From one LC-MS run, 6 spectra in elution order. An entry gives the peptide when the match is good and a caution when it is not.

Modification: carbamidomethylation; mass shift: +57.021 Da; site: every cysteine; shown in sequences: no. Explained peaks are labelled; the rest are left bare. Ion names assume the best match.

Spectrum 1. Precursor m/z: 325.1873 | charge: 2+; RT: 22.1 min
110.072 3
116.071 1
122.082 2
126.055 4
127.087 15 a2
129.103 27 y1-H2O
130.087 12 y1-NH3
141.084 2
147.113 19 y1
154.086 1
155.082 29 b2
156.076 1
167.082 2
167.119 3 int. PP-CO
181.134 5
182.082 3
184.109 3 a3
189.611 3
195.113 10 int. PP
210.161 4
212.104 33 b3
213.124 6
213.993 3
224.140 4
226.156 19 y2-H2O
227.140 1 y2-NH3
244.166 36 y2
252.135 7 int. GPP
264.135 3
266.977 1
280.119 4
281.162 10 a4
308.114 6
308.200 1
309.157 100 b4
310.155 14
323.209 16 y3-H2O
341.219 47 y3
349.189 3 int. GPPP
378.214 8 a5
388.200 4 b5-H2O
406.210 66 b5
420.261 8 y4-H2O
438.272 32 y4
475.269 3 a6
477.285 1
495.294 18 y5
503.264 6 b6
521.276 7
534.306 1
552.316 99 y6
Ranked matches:
* PGGPPPK 99%

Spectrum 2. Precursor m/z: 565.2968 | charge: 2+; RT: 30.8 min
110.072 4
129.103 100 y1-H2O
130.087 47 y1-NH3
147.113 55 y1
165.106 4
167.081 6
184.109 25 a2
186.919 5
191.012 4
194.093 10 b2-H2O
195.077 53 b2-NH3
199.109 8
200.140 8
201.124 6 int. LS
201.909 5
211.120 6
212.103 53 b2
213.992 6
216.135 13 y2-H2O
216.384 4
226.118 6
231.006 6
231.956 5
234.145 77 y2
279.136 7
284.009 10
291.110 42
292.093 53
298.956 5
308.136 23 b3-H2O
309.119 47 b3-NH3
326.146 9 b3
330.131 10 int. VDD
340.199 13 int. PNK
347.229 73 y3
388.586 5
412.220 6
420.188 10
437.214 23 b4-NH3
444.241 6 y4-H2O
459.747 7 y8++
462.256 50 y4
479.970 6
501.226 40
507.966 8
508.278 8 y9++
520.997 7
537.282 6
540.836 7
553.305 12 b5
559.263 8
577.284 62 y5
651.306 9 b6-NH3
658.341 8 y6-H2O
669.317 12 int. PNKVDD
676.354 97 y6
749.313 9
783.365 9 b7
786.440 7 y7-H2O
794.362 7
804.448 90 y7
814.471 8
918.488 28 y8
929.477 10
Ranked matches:
* NPNKVDDLSK 99%

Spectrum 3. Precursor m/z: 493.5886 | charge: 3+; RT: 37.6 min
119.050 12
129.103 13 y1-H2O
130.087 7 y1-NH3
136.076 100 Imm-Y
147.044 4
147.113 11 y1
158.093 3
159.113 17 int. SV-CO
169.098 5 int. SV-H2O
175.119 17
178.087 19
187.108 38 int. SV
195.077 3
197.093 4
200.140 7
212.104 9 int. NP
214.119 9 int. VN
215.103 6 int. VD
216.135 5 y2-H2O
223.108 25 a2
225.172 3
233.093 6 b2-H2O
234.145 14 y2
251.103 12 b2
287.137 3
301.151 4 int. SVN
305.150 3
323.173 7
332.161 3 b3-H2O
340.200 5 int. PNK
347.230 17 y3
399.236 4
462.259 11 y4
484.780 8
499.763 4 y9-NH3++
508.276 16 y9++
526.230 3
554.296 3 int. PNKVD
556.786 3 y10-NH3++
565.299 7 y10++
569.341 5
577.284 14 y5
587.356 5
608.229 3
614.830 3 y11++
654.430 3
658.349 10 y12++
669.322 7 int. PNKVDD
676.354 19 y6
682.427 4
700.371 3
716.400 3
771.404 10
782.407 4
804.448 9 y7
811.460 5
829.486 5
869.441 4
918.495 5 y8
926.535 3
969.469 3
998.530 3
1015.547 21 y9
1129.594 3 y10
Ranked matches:
* YSVNPNKVDDLSK 99%

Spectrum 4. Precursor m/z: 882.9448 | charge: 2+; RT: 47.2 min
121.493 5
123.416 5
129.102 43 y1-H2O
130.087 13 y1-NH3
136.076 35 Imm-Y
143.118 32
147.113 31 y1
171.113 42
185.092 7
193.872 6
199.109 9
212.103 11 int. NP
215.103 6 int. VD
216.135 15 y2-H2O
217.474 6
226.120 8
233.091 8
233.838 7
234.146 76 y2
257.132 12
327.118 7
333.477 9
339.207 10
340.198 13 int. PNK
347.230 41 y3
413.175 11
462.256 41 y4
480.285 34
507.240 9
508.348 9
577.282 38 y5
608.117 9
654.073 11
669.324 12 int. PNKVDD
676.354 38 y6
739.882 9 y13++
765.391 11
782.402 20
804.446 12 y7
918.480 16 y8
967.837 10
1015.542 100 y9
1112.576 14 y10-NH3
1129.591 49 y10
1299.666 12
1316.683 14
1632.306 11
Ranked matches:
* (+42.01)-LMYSVNPNKVDDLSK 99%

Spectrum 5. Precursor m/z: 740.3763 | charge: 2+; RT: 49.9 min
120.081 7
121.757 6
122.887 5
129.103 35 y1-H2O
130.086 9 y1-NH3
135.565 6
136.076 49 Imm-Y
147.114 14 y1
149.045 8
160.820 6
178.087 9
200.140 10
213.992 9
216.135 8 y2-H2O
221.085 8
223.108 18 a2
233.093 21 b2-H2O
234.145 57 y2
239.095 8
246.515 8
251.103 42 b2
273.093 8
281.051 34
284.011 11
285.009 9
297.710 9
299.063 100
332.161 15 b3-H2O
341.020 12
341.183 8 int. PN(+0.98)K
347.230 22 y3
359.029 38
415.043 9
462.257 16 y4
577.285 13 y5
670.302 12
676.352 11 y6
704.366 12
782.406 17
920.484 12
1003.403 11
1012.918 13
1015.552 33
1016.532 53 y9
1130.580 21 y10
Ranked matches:
* YSVNPN(+0.98)KVDDLSK 80%

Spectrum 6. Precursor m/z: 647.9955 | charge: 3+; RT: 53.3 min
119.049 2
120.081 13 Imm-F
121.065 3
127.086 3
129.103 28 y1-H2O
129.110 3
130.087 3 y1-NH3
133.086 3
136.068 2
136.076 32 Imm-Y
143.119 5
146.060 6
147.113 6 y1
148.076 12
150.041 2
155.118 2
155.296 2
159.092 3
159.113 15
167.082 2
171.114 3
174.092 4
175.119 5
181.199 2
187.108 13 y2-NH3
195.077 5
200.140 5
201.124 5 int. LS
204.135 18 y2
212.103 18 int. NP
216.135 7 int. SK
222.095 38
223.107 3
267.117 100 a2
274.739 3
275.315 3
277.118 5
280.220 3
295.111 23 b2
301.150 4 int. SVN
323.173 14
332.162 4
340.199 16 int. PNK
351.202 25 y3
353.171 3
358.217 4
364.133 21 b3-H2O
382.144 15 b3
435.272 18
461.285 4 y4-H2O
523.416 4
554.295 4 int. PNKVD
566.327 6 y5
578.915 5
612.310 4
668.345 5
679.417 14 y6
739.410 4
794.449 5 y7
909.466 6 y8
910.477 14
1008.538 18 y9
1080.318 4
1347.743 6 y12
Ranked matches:
* MYSVNPNKVDDLSKFGK 99%

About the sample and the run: Source species: Homo sapiens. Acquired with HCD fragmentation.